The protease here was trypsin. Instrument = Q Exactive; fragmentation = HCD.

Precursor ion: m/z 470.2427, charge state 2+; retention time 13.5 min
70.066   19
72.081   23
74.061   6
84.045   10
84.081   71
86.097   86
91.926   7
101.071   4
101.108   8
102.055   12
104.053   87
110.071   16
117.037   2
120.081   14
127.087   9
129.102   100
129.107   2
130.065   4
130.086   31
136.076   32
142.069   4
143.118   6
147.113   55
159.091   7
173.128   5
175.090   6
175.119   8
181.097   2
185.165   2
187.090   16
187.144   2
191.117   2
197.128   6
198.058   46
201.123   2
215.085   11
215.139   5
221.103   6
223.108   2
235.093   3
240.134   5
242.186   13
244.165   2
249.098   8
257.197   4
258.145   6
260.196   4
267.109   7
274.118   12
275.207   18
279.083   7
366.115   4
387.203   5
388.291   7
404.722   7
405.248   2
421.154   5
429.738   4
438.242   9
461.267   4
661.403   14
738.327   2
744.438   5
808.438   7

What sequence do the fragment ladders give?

Precursor (2+) at m/z 470.2427: neutral mass 938.471 Da.

Beginning at water plus a proton (19.018), read the y ions from the C-terminus:
y1 147.113: +128.095 = K
y2 275.207: +128.094 = K
y3 388.291: +113.084 = L/I
y5 661.403: +273.112 = a mass that would fit C(+57.02) + L/I, or S + W
y6 808.438: +147.035 = M(+15.99)
Step from the final y ion to the whole peptide (MH+): 131.04 = M

b series, read from the N-terminus, beginning at a proton (1.007):
b2 279.083: +278.076 = a mass that would fit D + Y, or M + M(+15.99)
b3 366.115: +87.032 = S

Between the cleavages of b 366.115 and y 388.291, by the precursor mass: 186.08 = W

The matching peptide is MM[Oxidation]SWLKK; 938.472 Da is its calculated mass. Note that the steps do not separate L from I.

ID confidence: high, 98%
Ions assigned:
mz,ion
84.081,immonium K-NH3
86.097,immonium L/I
101.108,immonium K
104.053,immonium M
129.102,y1-H2O
130.086,y1-NH3
147.113,y1
159.091,immonium W
215.085,b2-CH4SO
257.197,y2-H2O
275.207,y2
279.083,b2
366.115,b3
387.203,int SWL
388.291,y3
404.722,y6^2
421.154,int M[Oxidation]SW
438.242,prec-CH4SO^2
661.403,y5
744.438,y6-CH4SO
808.438,y6